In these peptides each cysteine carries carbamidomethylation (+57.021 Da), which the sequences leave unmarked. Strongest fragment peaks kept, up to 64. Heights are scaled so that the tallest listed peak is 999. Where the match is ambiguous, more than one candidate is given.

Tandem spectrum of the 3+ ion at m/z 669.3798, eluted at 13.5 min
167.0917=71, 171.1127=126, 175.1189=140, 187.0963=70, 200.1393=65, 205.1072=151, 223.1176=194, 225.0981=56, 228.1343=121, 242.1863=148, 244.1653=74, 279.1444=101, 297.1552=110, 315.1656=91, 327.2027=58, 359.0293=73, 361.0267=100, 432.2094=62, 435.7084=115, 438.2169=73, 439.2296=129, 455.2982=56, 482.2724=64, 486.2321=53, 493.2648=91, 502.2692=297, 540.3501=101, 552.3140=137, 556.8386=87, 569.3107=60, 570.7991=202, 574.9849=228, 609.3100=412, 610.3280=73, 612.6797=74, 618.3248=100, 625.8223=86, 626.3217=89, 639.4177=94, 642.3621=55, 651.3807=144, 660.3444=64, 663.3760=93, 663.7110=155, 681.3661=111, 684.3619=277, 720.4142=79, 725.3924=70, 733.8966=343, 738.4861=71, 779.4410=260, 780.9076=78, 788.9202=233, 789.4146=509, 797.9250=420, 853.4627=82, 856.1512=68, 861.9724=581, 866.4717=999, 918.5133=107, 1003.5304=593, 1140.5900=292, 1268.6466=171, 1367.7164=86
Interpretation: GLIKQVVQHHSQVIYTR (firm)
Elemental formula: C90H148N28O24
Calculated monoisotopic mass: 2005.1221 Da
Mass error: -2.3 ppm
Bond coverage: 14 of 16
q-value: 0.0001
Source protein: Small ribosomal subunit protein eS25 (RpS25, P48588)
Species: Drosophila melanogaster
Order not fixed by the main ion series: G1-L2, Y15-T16
Annotation:
- 171.1127: b2
- 175.1189: y1
- 200.1393: internal-QV-CO
- 225.0981: internal-HS
- 228.1343: internal-QV
- 242.1863: internal-IK
- 297.1552: internal-SQV-H2O
- 315.1656: internal-SQV
- 327.2027: internal-QVV
- 439.2296: y3
- 455.2982: internal-KQVV
- 493.2648: y8-H2O++
- 502.2692: y8++
- 540.3501: b5
- 552.3140: y4
- 570.7991: y9++
- 574.9849: y14+++
- 612.6797: y15+++
- 625.8223: y10-H2O++
- 626.3217: y10-H2O++ iso1
- 639.4177: b6
- 651.3807: y5
- 663.3760: p-H2O+++
- 663.7110: p-NH3+++
- 684.3619: y11++
- 733.8966: y12++
- 738.4861: b7
- 779.4410: y6
- 788.9202: y13-H2O++
- 789.4146: y13-NH3++
- 797.9250: y13++
- 853.4627: y14-NH3++
- 861.9724: y14++
- 866.4717: y7
- 918.5133: y15++
- 1003.5304: y8
- 1140.5900: y9
- 1268.6466: y10
- 1367.7164: y11

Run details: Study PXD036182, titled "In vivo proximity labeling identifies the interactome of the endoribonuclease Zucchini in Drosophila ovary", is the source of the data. Sample organism: Drosophila melanogaster. Ovaries lysed in SDS, acetone precipitated, urea denatured, reduced, alkylated, trypsin digested; biotinylated peptides enriched on streptavidin beads and eluted with acetonitrile/TFA; label-free LC-MS/MS on Orbitrap Eclipse. Recorded for this sample: material: ovary; genotype: transgenic Zucchini-TurboID; treatment: bait: Zucchini-TurboID; extract: streptavidin-enriched biotinylated peptides. For digestion, trypsin was used. The instrument was Orbitrap Eclipse, and the fragmentation method was HCD.